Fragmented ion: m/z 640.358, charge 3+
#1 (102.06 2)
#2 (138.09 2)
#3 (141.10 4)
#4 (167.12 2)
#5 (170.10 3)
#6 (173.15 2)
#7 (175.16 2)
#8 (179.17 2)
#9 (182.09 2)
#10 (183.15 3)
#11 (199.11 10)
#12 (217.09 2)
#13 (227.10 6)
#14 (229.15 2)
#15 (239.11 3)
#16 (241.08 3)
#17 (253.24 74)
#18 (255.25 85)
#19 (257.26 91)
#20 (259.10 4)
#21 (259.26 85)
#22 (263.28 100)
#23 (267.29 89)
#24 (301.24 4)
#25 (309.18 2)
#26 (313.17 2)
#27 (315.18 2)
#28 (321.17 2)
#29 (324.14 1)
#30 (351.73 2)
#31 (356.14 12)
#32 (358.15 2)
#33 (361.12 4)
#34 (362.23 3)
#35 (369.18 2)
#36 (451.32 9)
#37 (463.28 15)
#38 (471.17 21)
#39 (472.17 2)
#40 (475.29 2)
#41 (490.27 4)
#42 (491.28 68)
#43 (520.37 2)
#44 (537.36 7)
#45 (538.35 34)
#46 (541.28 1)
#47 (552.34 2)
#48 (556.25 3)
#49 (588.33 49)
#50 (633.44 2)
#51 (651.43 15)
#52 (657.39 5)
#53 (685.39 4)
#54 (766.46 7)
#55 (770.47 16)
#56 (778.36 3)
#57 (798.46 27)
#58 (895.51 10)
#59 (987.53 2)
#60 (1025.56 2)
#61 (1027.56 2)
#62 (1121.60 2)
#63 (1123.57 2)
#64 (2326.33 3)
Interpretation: [TMTpro]-GEPPLPEEDLSK[TMTpro] 99%
Molecular formula: C73[13C]14H141N15[15N]4O28; Monoisotopic mass: 1918.0545 Da; Cleavages seen: 10 of 11; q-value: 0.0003; Precursor neutral mass: 1918.052 Da; Order taken from the database: none
Peak labels:
#1 (102.06 2) = immonium E
#2 (138.09 2) = n/a
#3 (141.10 4) = n/a
#4 (167.12 2) = n/a
#5 (170.10 3) = n/a
#6 (173.15 2) = n/a
#7 (175.16 2) = n/a
#8 (179.17 2) = n/a
#9 (182.09 2) = n/a
#10 (183.15 3) = n/a
#11 (199.11 10) = n/a
#12 (217.09 2) = n/a
#13 (227.10 6) = n/a
#14 (229.15 2) = n/a
#15 (239.11 3) = n/a
#16 (241.08 3) = n/a
#17 (253.24 74) = n/a
#18 (255.25 85) = n/a
#19 (257.26 91) = n/a
#20 (259.10 4) = n/a
#21 (259.26 85) = n/a
#22 (263.28 100) = n/a
#23 (267.29 89) = n/a
#24 (301.24 4) = n/a
#25 (309.18 2) = n/a
#26 (313.17 2) = n/a
#27 (315.18 2) = n/a
#28 (321.17 2) = n/a
#29 (324.14 1) = n/a
#30 (351.73 2) = n/a
#31 (356.14 12) = n/a
#32 (358.15 2) = n/a
#33 (361.12 4) = n/a
#34 (362.23 3) = b1
#35 (369.18 2) = n/a
#36 (451.32 9) = y1
#37 (463.28 15) = a2
#38 (471.17 21) = n/a
#39 (472.17 2) = n/a
#40 (475.29 2) = n/a
#41 (490.27 4) = n/a
#42 (491.28 68) = b2
#43 (520.37 2) = n/a
#44 (537.36 7) = n/a
#45 (538.35 34) = y2
#46 (541.28 1) = n/a
#47 (552.34 2) = n/a
#48 (556.25 3) = n/a
#49 (588.33 49) = b3
#50 (633.44 2) = y3-H2O
#51 (651.43 15) = y3
#52 (657.39 5) = a4
#53 (685.39 4) = b4
#54 (766.46 7) = y4
#55 (770.47 16) = n/a
#56 (778.36 3) = n/a
#57 (798.46 27) = b5
#58 (895.51 10) = b6
#59 (987.53 2) = n/a
#60 (1025.56 2) = n/a
#61 (1027.56 2) = n/a
#62 (1121.60 2) = y7
#63 (1123.57 2) = n/a
#64 (2326.33 3) = n/a

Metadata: The sample analysed here came from Cricetulus griseus. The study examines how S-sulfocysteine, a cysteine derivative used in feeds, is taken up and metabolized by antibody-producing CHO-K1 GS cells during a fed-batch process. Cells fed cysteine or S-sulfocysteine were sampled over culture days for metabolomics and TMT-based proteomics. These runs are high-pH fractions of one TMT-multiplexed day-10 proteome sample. Proteins were digested with trypsin. Which instrument? timsTOF Pro.